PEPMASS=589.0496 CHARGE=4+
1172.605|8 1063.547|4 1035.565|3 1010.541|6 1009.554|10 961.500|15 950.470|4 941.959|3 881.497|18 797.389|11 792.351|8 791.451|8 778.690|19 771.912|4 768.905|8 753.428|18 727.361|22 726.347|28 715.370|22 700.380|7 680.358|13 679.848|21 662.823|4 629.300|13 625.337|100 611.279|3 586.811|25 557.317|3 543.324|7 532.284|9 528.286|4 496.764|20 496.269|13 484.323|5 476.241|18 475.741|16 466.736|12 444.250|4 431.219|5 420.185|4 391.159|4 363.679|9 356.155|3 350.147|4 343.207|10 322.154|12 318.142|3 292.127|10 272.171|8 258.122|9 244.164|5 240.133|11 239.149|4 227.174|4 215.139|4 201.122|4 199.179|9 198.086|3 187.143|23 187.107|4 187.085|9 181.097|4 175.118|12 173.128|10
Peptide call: ASQSVSSYLAWYQQKPGQAPR picked at isotope +1 (highly likely)
Mods: none
Chemical formula: C105H158N30O32
Monoisotopic mass: 2351.1658 Da
Precursor neutral mass: 2352.169 Da (M+1 peak)
Residues whose order the peaks leave open: A1-Y8, G17-Q18
What each peak is: 175.118 [y1], 187.107 [int SV], 258.122 [int AW], 272.171 [y2], 292.127 [int YQ], 322.154 [int WY-CO], 343.207 [y3], 350.147 [int WY], 356.155 [b4-H2O], 420.185 [int YQQ], 496.764 [y9-NH3++], 528.286 [y5], 586.811 [y10++], 625.337 [y6], 679.848 [y11++], 715.370 [y12++], 753.428 [y7], 771.912 [y13++], 792.351 [b8-H2O], 881.497 [y8], 1009.554 [y9], 1172.605 [y10]

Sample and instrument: Source organism: Homo sapiens. Conditions of this sample: material: urine; method: MStern blot, Q Exactive, 75 min gradient, DDA. Digest: trypsin. The peptide ions were fragmented by HCD.